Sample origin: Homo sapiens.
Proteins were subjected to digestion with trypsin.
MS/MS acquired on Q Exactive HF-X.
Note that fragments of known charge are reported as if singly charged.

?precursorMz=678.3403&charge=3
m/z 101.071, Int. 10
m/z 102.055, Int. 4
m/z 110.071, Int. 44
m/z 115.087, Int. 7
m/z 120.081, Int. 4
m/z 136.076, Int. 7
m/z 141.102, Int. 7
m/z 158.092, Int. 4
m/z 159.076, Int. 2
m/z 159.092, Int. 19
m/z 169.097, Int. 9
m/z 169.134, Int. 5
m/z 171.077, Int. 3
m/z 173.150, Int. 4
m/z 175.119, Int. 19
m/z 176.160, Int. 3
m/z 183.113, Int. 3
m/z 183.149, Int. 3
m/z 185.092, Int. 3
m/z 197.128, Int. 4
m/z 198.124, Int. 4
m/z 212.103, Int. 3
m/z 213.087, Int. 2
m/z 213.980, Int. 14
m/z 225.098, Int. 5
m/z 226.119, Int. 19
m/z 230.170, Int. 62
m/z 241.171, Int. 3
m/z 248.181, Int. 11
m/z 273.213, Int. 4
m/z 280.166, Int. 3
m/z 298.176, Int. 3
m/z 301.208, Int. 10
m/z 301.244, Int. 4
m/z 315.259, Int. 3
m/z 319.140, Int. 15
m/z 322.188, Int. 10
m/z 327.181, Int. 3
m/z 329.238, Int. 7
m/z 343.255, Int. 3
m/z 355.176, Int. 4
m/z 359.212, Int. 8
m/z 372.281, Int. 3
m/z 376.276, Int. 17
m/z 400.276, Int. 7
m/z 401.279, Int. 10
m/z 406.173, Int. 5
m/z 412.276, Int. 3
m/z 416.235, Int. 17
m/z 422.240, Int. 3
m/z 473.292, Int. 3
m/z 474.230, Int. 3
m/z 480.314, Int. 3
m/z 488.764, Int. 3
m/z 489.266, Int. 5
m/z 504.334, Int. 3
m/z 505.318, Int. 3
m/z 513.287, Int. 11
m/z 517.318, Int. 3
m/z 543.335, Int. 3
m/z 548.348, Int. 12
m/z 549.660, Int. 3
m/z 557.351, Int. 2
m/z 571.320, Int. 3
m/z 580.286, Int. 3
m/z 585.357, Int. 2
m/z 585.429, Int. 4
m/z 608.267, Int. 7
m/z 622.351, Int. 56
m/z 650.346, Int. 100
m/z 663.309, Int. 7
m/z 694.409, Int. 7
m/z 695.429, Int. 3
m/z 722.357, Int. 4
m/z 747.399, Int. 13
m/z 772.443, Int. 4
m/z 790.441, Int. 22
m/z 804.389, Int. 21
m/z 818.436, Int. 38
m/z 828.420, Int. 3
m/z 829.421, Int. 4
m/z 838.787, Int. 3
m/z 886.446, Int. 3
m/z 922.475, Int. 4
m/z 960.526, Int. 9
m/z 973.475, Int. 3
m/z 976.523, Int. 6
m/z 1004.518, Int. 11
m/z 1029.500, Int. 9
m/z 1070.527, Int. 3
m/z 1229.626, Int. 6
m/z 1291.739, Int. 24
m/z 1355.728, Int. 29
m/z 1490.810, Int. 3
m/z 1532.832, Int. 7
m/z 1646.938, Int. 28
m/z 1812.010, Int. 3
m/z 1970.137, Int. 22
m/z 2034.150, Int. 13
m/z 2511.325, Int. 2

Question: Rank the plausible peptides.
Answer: (tmt)-EGPHPAWPQPVTTSHY
Match probability: 99%

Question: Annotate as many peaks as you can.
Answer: 319.140 = y2 | 406.173 = y3 | 608.267 = y5 | 804.389 = y7 | 1029.500 = y9 | 359.212 = b1 | 416.235 = b2 | 513.287 = b3 | 650.346 = b4 | 747.399 = b5 | 818.436 = b6 | 1004.518 = b7 | 1229.626 = b9 | 622.351 = a4 | 790.441 = a6 | 976.523 = a7 | 280.166 = int. PVT-18 | 298.176 = int. PVT | 355.176 = int. PAW | 422.240 = int. PQPV | 580.286 = int. PAWPQ | 101.071 = Q immonium | 102.055 = E immonium | 110.071 = H immonium | 136.076 = Y immonium | 159.092 = W immonium | 230.170 = whole tag